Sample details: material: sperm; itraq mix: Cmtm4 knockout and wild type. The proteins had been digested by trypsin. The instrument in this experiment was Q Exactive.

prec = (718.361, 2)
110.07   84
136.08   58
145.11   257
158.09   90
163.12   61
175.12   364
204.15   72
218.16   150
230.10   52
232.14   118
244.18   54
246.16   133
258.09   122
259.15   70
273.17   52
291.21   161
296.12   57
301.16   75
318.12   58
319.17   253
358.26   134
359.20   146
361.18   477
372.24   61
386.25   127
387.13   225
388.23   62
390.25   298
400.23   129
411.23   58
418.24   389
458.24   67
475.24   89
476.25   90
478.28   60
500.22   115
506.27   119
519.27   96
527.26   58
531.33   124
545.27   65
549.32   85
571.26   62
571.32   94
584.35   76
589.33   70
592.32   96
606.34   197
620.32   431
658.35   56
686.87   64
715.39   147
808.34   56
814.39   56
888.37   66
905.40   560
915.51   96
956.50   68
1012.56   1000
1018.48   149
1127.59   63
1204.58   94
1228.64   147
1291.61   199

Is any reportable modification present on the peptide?
Reportable modification: yes; an iTRAQ 4-plex tag on the N-terminus, carbamidomethylation on C6 and carbamidomethylation on C10.

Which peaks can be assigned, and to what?
145.11 tag ion; 158.09 y1-NH3; 175.12 y1; 204.15 a1; 232.14 b1; 301.16 b2-H2O; 318.12 y2-NH3; 319.17 b2; 387.13 PC[+57.0215]E internal; 390.25 a3; 400.23 b3-H2O; 418.24 b3; 500.22 LPC[+57.0215]E internal; 519.27 y4; 531.33 b4; 571.26 PC[+57.0215]ELA internal; 808.34 y6; 888.37 y7-NH3; 905.40 y7; 1018.48 y8; 1204.58 y10

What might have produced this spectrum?
[+144.1021]-SSVLPC[+57.0215]ELAC[+57.0215]R, 99%

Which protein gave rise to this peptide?
Proton-coupled zinc antiporter SLC30A1 (Slc30a1, Q60738), residues 423 to 433.